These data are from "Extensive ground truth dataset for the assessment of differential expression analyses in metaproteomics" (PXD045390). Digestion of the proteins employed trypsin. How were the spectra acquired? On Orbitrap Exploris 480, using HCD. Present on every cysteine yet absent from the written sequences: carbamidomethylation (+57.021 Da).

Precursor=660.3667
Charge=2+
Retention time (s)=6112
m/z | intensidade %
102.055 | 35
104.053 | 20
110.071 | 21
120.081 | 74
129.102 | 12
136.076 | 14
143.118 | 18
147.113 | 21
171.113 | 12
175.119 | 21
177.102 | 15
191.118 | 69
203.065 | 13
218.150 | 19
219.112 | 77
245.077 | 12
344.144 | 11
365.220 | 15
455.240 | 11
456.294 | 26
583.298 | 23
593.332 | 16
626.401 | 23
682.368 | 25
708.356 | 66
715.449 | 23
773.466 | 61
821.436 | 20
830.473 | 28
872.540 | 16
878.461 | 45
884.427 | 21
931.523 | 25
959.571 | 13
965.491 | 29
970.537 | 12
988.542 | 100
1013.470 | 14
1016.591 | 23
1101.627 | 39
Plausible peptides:
1. AFLGTDTLNVIR [high]
Formula: C59H98N16O18 | Precursor mass error: -4.3 ppm | Explained intensity: 44% | Cleavages seen: 6 of 11 | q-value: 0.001 | Stretches of unproven order: A1-F2, T7-I11
Marked peaks:
988.542 y9
219.112 b2
120.081 F immonium
191.118 a2
1101.627 y10
830.473 y7
931.523 y8
715.449 y6
175.119 y1
143.118 int LG-CO
970.537 y9-H2O
171.113 int LG
Likely co-fragmented peptide: GFIHQVSDESGLDDLFAK (3+, m/z 659.99): y1 147.113, y2 218.150, y3 365.220, b4 455.240, b5 583.298, y5 593.332, b6 682.368, y6 708.356, y7 821.436, y8 878.461, b8 884.427, y9 965.491, b9 1013.470